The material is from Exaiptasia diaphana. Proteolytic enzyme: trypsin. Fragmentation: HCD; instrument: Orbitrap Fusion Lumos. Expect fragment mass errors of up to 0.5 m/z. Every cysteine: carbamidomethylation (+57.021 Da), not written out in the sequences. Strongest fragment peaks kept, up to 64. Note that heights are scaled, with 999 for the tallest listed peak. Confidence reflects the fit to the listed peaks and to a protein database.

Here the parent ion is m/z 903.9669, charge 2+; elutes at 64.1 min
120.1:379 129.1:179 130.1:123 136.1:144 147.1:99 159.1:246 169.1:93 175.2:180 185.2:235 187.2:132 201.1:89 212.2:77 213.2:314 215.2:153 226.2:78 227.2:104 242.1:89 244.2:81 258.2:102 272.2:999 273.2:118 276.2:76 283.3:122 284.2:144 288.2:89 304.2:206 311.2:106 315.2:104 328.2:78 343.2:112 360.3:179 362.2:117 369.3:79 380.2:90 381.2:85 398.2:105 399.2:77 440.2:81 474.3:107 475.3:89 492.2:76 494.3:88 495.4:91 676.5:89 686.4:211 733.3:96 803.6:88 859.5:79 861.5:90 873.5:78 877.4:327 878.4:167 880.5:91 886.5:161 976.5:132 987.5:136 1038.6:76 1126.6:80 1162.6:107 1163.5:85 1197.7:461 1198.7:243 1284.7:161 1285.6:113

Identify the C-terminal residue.
R, arginine.

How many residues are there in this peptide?
16 residues.

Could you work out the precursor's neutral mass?
Neutral mass = 2 × (m/z − 1.00728) = 1805.919 Da.

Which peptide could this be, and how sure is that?
IVFYSPLTSLPDSDPR 99%

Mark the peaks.
120.1 is imm F | 136.1 is imm Y | 175.2 is y1 | 185.2 is a2 | 213.2 is b2 | 272.2 is y2 | 360.3 is b3 | 369.3 is y3-18 | 474.3 is y4 | 494.3 is y9^2 | 495.4 is a4 | 686.4 is y6 | 886.5 is y8 | 987.5 is y9 | 1197.7 is y11 | 1198.7 is y11 isotope | 1284.7 is y12 | 1285.6 is y12 isotope

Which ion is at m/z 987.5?
What appears at m/z 987.5 is y9, namely the last 9 residues (TSLPDSDPR), charge 1+.

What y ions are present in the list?
y1, y2, y4, y6, y8, y9, y11 and y12.

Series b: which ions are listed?
b2 and b3.

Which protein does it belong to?
Uncharacterized protein (A0A913YHM7), residues 196 to 211.